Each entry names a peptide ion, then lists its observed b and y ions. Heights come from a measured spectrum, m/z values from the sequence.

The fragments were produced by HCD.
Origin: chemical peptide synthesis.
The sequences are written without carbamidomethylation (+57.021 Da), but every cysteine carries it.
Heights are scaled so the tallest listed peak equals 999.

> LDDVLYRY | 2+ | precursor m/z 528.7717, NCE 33
- 828.425=999 "y6"
- 614.330=919 "y4"
- 943.452=829 "y7"
- 344.145=569 "b3"
- 501.246=529 "y3"
- 713.398=440 "y5"
- 229.118=340 "b2"
- 338.182=180 "y2"
- 182.081=80 "y1"
- 443.214=80 "b4"
- 875.462=20 "b7"

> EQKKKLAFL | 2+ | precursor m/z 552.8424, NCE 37
- 279.170=999 "y2"
- 719.481=519 "y6"
- 487.295=370 "b8^2"
- 847.576=350 "y7"
- 132.102=330 "y1"
- 591.386=330 "y5"
- 413.761=220 "b7^2"
- 258.108=170 "b2"
- 826.515=160 "b7"
- 424.292=90 "y7^2"
- 973.583=90 "b8"
- 755.477=70 "b6"
- 514.298=60 "b4"
- 642.393=60 "b5"

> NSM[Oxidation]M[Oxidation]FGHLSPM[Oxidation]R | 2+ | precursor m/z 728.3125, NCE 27
- 506.239=999 "y4"
- 419.207=777 "y3"
- 619.323=555 "y5"
- 950.386=555 "b8"
- 627.775=444 "y10^2"
- 813.404=444 "y7"
- 1037.418=444 "b9"
- 671.291=333 "y11^2"
- 756.382=333 "y6"
- 837.302=333 "b7"
- 960.472=333 "y8"
- 175.119=111 "y1"
- 349.118=111 "b3"
- 1107.507=111 "y9"

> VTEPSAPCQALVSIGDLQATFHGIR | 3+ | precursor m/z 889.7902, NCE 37
- 1214.628=999 "y11"
- 1414.744=909 "y13"
- 801.437=719 "y7"
- 1042.579=609 "y9"
- 929.495=569 "y8"
- 730.399=450 "y6"
- 1513.812=380 "y14"
- 345.224=350 "y3"
- 201.123=320 "b2"
- 482.283=320 "y4"
- 629.352=300 "y5"
- 1327.712=270 "y12"
- 1157.606=220 "y10"
- 175.119=200 "y1"
- 1626.896=160 "y15"
- 465.251=130 "y8^2"
- 1697.933=110 "y16"
- 585.288=100 "b6"
- 401.222=90 "y7^2"
- 1041.467=90 "b10"
- 707.875=80 "y13^2"
- 1042.041=80 "y19^2"
- 607.817=70 "y11^2"
- 241.645=60 "y4^2"
- 757.410=60 "y14^2"
- 288.203=50 "y2"
- 664.359=50 "y12^2"
- 1154.551=50 "b11"
- 330.166=30 "b3"
- 365.703=30 "y6^2"
- 521.793=30 "y9^2"
- 579.307=30 "y10^2"
- 842.371=30 "b8"
- 813.952=20 "y15^2"
- 849.470=20 "y16^2"
- 970.430=20 "b9"
- 1077.560=20 "y20^2"
- 1169.602=20 "y22^2"
- 1825.992=20 "y17"
- 315.180=10 "y5^2"

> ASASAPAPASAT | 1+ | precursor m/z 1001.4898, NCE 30
- 446.225=999 "y5"
- 614.314=569 "y7"
- 685.352=80 "y8"
- 388.183=70 "b5"
- 556.273=70 "b7"
- 485.235=60 "b6"
- 724.362=40 "b9"
- 159.076=30 "b2"
- 230.114=30 "b3"
- 278.135=30 "y3"
- 317.146=30 "b4"
- 517.262=30 "y6"
- 653.325=30 "b8"
- 811.394=20 "b10"
- 882.432=20 "b11"
- 349.172=10 "y4"

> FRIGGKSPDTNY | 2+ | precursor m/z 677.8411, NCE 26
- 587.304=999 "b11^2"
- 609.251=734 "y5"
- 530.283=674 "b10^2"
- 659.399=674 "b6"
- 746.431=650 "b7"
- 958.510=457 "b9"
- 479.759=409 "b9^2"
- 296.124=361 "y2"
- 304.177=277 "b2"
- 397.172=265 "y3"
- 696.284=265 "y6"
- 1059.558=156 "b10"
- 182.081=120 "y1"
- 1051.505=120 "y10"
- 531.304=96 "b5"
- 417.261=84 "b3"
- 474.282=84 "b4"
- 422.245=72 "b8^2"
- 843.484=60 "b8"
- 604.307=48 "y11^2"
- 938.421=48 "y9"
- 373.719=36 "b7^2"
- 512.199=24 "y4"
- 881.400=24 "y8"
- 1173.601=24 "b11"
- 824.378=12 "y7"

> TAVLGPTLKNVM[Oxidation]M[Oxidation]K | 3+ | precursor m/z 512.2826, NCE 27
- 681.878=999 "y12^2"
- 632.344=969 "y11^2"
- 575.802=739 "y10^2"
- 173.092=460 "b2"
- 272.160=220 "b3"
- 717.396=160 "y13^2"
- 547.291=150 "y9^2"
- 782.390=50 "y6"
- 654.295=40 "y5"
- 147.113=30 "y1"
- 294.148=30 "y2"
- 498.764=10 "y8^2"
- 895.474=10 "y7"

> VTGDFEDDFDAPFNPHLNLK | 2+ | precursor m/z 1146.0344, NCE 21
- 1079.600=999 "y9"
- 1150.637=699 "y10"
- 1141.432=629 "b10"
- 721.436=589 "y6"
- 1212.469=490 "b11"
- 959.952=280 "y16^2"
- 879.337=260 "b8"
- 1045.976=240 "y18^2"
- 1072.982=220 "b19^2"
- 1265.664=210 "y11"
- 764.310=190 "b7"
- 1412.732=180 "y12"
- 1570.633=170 "b14"
- 374.240=150 "y3"
- 1527.759=120 "y13"
- 1026.405=110 "b9"
- 1096.500=110 "y19^2"
- 1642.786=110 "y14"
- 487.324=90 "y4"
- 649.283=90 "b6"
- 835.478=90 "y7"
- 1016.440=80 "b18^2"
- 1017.466=70 "y17^2"
- 1456.590=60 "b13"
- 1917.829=60 "b17"
- 1771.829=40 "y15"
- 147.113=30 "y1"
- 260.197=30 "y2"
- 520.240=30 "b5"
- 624.383=30 "y5"
- 886.418=30 "y15^2"